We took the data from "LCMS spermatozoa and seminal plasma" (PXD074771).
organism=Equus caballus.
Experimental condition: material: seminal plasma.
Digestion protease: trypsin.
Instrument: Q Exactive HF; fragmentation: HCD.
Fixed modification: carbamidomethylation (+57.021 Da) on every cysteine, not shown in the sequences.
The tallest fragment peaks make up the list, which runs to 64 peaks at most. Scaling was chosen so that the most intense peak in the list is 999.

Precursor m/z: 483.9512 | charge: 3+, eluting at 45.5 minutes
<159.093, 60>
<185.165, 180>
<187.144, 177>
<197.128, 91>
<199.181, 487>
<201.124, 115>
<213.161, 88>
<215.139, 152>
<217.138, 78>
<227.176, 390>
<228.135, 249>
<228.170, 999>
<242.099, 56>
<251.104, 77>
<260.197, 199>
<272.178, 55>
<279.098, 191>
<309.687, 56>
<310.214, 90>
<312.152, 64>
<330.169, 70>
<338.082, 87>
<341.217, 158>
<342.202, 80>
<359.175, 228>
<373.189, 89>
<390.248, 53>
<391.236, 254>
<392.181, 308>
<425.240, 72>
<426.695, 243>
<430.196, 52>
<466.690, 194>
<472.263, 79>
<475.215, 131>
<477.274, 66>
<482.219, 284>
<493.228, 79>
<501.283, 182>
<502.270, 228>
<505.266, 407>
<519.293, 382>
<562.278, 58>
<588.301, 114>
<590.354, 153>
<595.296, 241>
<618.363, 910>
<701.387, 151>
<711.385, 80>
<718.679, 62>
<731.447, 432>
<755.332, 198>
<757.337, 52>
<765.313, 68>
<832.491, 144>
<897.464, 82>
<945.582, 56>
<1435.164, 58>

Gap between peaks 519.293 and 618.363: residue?
Difference 99.070, in line with valine (V) (residue mass 99.068).

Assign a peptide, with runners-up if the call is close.
LLYDITIVQMIK
Certainty: 0.99

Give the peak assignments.
260.197 y2, 391.236 y3, 519.293 y4, 618.363 y5, 309.687 y5++, 731.447 y6, 945.582 y8, 227.176 b2, 505.266 b4, 832.491 b7, 501.283 y4-H2O, 502.270 y4-NH3, 701.387 b6-H2O, 199.181 a2, 477.274 a4, 341.217 internal IVQ, 359.175 internal VQM, 373.189 internal QMI, 392.181 internal LYD, 493.228 internal YDIT

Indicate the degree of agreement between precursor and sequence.
Against the calculated m/z of 483.9510, the error is +0.3 ppm.

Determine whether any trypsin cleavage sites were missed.
No site was missed.

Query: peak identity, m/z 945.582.
The ion y8 accounts for m/z 945.582: the last 8 residues (ITIVQMIK), charge 1+.